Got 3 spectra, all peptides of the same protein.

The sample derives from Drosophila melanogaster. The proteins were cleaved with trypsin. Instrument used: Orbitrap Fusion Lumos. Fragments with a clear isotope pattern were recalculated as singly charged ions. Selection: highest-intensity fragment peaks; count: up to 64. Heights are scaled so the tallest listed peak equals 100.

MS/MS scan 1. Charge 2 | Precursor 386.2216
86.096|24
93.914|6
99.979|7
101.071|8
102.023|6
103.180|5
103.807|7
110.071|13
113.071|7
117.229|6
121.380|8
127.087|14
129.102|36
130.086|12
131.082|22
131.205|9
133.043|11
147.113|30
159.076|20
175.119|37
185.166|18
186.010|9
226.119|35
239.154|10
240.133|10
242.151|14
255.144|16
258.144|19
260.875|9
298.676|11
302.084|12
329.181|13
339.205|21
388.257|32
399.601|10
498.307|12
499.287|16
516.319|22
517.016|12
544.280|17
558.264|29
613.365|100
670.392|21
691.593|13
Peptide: TGPQLQK
Chance of being right: 95%
Not ruled out: nothing close
Assigned peaks: [(613.365, "y5"), (129.102, "y1-H2O"), (226.119, "internal-PQ"), (388.257, "y3"), (147.113, "y1"), (86.096, "imm L/I"), (131.082, "a2"), (516.319, "y4"), (339.205, "internal-PQL"), (670.392, "y6"), (159.076, "b2"), (258.144, "y2-NH3"), (499.287, "y4-NH3"), (242.151, "internal-QL"), (130.086, "y1-NH3"), (498.307, "y4-H2O"), (298.676, "y5-NH3^2"), (101.071, "imm Q")]

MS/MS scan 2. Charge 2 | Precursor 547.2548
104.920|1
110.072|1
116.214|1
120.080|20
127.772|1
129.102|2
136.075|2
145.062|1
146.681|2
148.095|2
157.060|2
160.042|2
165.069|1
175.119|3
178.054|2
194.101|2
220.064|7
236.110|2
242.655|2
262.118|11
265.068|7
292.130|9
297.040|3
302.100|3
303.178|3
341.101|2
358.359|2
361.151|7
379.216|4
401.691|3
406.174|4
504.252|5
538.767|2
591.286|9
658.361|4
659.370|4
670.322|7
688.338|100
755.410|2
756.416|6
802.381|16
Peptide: SGFNPSSNQR
Chance of being right: 99%
Not ruled out: nothing close
Assigned peaks: [(688.338, "y6"), (120.080, "imm F"), (802.381, "y7"), (262.118, "internal-FN"), (591.286, "y5"), (292.130, "b3"), (670.322, "y6-H2O"), (504.252, "y4"), (406.174, "b4"), (175.119, "y1"), (401.691, "y7^2"), (303.178, "y2"), (145.062, "b2")]

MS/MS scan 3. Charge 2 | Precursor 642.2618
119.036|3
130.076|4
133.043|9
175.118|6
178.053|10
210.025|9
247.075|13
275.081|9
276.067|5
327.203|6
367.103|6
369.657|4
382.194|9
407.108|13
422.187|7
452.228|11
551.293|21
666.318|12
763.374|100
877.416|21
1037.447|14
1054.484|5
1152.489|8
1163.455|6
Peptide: MDC(cam)NPDVNYR
Chance of being right: 99%
Not ruled out: nothing close
Assigned peaks: [(763.374, "y6"), (877.416, "y7"), (551.293, "y4"), (1037.447, "y8"), (407.108, "b3"), (247.075, "b2"), (666.318, "y5"), (452.228, "y3"), (275.081, "internal-C(cam)N"), (133.043, "imm C(cam)"), (382.194, "y6^2"), (1152.489, "y9"), (175.118, "y1"), (276.067, "internal-DC(cam)")]

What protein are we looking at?
LD23647p (Dmel\CG5787, Q9VK59).

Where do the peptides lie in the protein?
SGFNPSSNQR (112-121), MDCNPDVNYR (161-170), TGPQLQK (603-609).

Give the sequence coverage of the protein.
The sequence coverage is 27 of 950 residues, equal to 3%.